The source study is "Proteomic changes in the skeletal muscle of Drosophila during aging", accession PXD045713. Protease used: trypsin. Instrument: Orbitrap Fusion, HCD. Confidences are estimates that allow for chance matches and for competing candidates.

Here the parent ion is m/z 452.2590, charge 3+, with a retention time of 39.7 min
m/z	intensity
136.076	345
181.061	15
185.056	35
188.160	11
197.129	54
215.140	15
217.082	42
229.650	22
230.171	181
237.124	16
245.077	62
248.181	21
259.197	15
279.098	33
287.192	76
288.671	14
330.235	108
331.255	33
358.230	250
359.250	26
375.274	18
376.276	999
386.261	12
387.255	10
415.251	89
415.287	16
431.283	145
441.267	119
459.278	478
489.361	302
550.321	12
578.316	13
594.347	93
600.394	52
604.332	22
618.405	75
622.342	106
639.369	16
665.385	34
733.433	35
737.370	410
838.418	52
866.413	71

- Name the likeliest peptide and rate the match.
  [TMT6plex]-GATYDEIK[TMT6plex] (prob. 99%)

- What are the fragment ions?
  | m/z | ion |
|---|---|
| 376.28 | y1 |
| 489.36 | y2 |
| 618.41 | y3 |
| 733.43 | y4 |
| 287.19 | b1 |
| 358.23 | b2 |
| 459.28 | b3 |
| 622.34 | b4 |
| 737.37 | b5 |
| 866.41 | b6 |
| 359.25 | y1-NH3 |
| 600.39 | y3-H2O |
| 441.27 | b3-H2O |
| 604.33 | b4-H2O |
| 259.20 | a1 |
| 330.24 | a2 |
| 431.28 | a3 |
| 594.35 | a4 |
| 838.42 | a6 |
| 217.08 | int DE-CO |
| 245.08 | int DE |
| 279.10 | int YD |
| 136.08 | immonium Y |
| 230.17 | tag ion |

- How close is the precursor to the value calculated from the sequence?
  Since the calculated m/z is 452.2588, the error works out to +0.4 ppm.

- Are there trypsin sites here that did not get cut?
  Zero missed sites.